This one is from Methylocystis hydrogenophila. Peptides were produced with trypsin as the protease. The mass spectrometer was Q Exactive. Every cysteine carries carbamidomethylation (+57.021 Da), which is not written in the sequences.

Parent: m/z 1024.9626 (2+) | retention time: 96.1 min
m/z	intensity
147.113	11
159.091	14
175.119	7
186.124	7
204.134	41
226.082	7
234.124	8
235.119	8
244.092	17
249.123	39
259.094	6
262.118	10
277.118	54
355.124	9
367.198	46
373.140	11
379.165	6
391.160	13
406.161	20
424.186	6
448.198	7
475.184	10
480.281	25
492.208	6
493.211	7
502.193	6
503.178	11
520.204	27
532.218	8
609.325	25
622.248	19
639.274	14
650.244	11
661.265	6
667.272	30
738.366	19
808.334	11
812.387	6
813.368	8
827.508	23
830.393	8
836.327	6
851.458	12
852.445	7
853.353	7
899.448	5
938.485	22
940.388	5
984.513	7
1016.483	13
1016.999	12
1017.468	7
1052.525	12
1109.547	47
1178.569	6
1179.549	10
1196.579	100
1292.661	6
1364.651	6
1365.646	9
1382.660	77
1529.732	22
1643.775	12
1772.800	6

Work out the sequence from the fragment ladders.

The precursor ion at m/z 1024.9626 carries charge 2+, so its neutral mass is 2047.911 Da.

The y series is read from the C-terminus and starts from water plus a proton (19.018):
y1 147.113: +128.095 = K
y2 204.134: +57.021 = G
y3 367.198: +163.064 = Y
y4 480.281: +113.083 = L/I
y5 609.325: +129.044 = E
y6 738.366: +129.041 = E
y7 851.458: +113.092 = L/I
y8 938.485: +87.027 = S
y9 1052.525: +114.040 = N
y10 1109.547: +57.022 = G
y11 1196.579: +87.032 = S
y12 1382.660: +186.081 = W
y13 1529.732: +147.072 = F
y14 1643.775: +114.043 = N
y15 1772.800: +129.025 = E
Gap from the last y ion to MH+: 276.12 = a gap, perhaps E + F

From a start of one proton (1.007), the b ions read from the N-terminal end:
b2 277.118: +276.111 = a gap, perhaps E + F
b3 406.161: +129.043 = E
b4 520.204: +114.043 = N
b5 667.272: +147.068 = F
b6 853.353: +186.081 = W
b7 940.388: +87.035 = S

Putting the steps together: [276.111 Da]ENFWSGNSLEELYGK. This is not a full sequence. L is written for L/I.

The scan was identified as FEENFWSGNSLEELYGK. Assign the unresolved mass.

- FE: calculated 276.111, observed 276.111
Calculated mass 2047.916 Da; observed 2047.911 Da.

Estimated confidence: 0.99
Ions assigned: 147.113 [y1] | 204.134 [y2] | 367.198 [y3] | 480.281 [y4] | 609.325 [y5] | 738.366 [y6] | 851.458 [y7] | 938.485 [y8] | 1052.525 [y9] | 1109.547 [y10] | 1196.579 [y11] | 1382.660 [y12] | 1529.732 [y13] | 1643.775 [y14] | 1772.800 [y15] | 277.118 [b2] | 406.161 [b3] | 520.204 [b4] | 667.272 [b5] | 853.353 [b6] | 940.388 [b7] | 186.124 [y2-H2O] | 1178.569 [y11-H2O] | 1179.549 [y11-NH3] | 1364.651 [y12-H2O] | 502.193 [b4-H2O] | 503.178 [b4-NH3] | 650.244 [b5-NH3] | 836.327 [b6-NH3] | 249.123 [a2] | 492.208 [a4] | 639.274 [a5] | 226.082 [int. EN-H2O] | 234.124 [int. NF-CO] | 244.092 [int. EN] | 259.094 [int. EE] | 262.118 [int. NF] | 391.160 [int. ENF] | 448.198 [int. NFW] | 159.091 [immonium W] | 1365.646 [y12-H2O M+1]